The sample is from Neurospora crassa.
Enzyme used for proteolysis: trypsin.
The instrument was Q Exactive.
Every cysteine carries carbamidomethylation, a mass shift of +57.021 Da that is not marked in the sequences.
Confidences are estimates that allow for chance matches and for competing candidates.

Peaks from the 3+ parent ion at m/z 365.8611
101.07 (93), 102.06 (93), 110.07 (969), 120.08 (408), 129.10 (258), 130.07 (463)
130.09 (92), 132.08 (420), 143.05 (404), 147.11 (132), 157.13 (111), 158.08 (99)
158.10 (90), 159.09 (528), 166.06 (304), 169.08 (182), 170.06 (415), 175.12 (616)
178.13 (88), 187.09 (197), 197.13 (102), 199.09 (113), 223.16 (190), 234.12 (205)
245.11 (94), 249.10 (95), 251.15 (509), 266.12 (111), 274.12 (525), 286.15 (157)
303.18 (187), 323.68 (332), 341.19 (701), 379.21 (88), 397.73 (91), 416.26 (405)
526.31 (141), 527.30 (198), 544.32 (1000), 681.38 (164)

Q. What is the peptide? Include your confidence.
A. DWLHQLQR 99%

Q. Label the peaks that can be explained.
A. immonium Q at 101.07; immonium H at 110.07; immonium W at 159.09; y1 at 175.12; internal LH-28 at 223.16; internal LH at 251.15; internal HQ at 266.12; a2 at 274.12; y2-17 at 286.15; y2 at 303.18; y5^2+ at 341.19; internal LHQ at 379.21; y6^2+ at 397.73; y3 at 416.26; y4-18 at 526.31; y4-17 at 527.30; y4 at 544.32; y5 at 681.38

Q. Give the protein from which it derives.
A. MMS19 nucleotide excision repair protein (NCU00964, Q7SGF8), residues 709 to 716.

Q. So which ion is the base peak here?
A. That's y4 at m/z 544.32, in other words the last 4 residues (QLQR), charge 1+.